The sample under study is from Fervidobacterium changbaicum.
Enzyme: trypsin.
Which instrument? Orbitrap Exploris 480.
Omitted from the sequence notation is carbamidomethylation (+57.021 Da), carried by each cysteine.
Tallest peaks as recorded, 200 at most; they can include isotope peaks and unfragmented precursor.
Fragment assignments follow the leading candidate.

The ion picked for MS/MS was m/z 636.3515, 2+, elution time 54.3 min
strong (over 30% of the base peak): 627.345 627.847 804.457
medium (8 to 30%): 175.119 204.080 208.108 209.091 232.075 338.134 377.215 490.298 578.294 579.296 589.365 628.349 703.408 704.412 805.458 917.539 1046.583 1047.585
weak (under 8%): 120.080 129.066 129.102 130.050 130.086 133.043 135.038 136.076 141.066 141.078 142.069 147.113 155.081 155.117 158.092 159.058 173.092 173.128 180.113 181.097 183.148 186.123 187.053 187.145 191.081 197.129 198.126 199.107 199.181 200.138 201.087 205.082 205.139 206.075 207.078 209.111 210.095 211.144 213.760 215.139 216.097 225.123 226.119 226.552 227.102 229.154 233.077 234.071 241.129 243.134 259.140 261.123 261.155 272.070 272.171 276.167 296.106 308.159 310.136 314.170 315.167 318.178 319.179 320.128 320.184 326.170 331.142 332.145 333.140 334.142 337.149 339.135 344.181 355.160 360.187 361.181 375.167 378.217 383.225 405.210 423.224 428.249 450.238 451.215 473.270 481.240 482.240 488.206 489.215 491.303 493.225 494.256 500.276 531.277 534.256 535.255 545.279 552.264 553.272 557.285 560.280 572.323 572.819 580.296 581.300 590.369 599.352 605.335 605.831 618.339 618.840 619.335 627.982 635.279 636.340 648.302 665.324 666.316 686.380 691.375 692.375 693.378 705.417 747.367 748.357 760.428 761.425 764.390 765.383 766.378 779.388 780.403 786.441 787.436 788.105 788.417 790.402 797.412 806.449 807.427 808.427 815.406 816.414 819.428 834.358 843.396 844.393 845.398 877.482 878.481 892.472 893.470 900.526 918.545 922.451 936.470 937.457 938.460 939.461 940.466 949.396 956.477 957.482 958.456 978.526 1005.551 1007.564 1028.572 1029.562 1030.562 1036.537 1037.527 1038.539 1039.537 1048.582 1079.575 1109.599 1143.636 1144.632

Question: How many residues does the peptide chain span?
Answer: It contains 11 residues.

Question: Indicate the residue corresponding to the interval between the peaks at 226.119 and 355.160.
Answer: Gap of 129.041 observed, consistent with residue mass 129.043 for glutamate (E).

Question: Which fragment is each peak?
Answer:
175.119  y1 +R
276.167  y2 +T
377.215  y3 +T
490.298  y4 +I
589.365  y5 +V
703.408  y6 +N
804.457  y7 +T
917.539  y8 +L
1046.583  y9 +E
1143.636  y10 +P
572.323  y10²⁺
226.119  b2 +QP
355.160  b3 +E
158.092  y1-NH3
259.140  y2-NH3
360.187  y3-NH3
473.270  y4-NH3
686.380  y6-NH3
786.441  y7-H2O
787.436  y7-NH3
1028.572  y9-H2O
1029.562  y9-NH3
208.108  b2-H2O
209.091  b2-NH3
337.149  b3-H2O
338.134  b3-NH3
450.238  b4-H2O
451.215  b4-NH3
552.264  b5-NH3
665.324  b6-H2O
764.390  b7-H2O
765.383  b7-NH3
877.482  b8-H2O
978.526  b9-H2O
1079.575  b10-H2O
198.126  a2
627.345  precursor-H2O²⁺
187.145  int LT-CO
197.129  int LT-H2O
199.107  int PE-CO
215.139  int LT
216.097  int TN
225.123  int EL-H2O
227.102  int PE
243.134  int EL
315.167  int TNV
326.170  int ELT-H2O
344.181  int ELT
428.249  int LTNV
209.111  b2-H2O iso1
210.095  b2-NH3 iso1
339.135  b3-NH3 iso1
378.217  y3 iso1
491.303  y4 iso1
553.272  b5-NH3 iso1
590.369  y5 iso1
627.847  precursor-H2O²⁺ iso1
628.349  precursor-H2O²⁺ iso2
704.412  y6 iso1
705.417  y6 iso2
805.458  y7 iso1
878.481  b8-H2O iso1
918.545  y8 iso1
1030.562  y9-NH3 iso1
1047.585  y9 iso1
1048.582  y9 iso2
1144.632  y10 iso1

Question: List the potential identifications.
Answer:
- QPELTNVITTR [secure, 99%]

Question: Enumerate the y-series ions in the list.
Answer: y1, y2, y3, y4, y5, y6, y7, y8, y9 and y10.

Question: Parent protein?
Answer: ATP synthase subunit c (atpE, A0ABX5QTZ1), residues 49 to 59.

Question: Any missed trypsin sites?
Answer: None present.

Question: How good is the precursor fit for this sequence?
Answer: m/z (calc) = 636.3513; error = +0.3 ppm.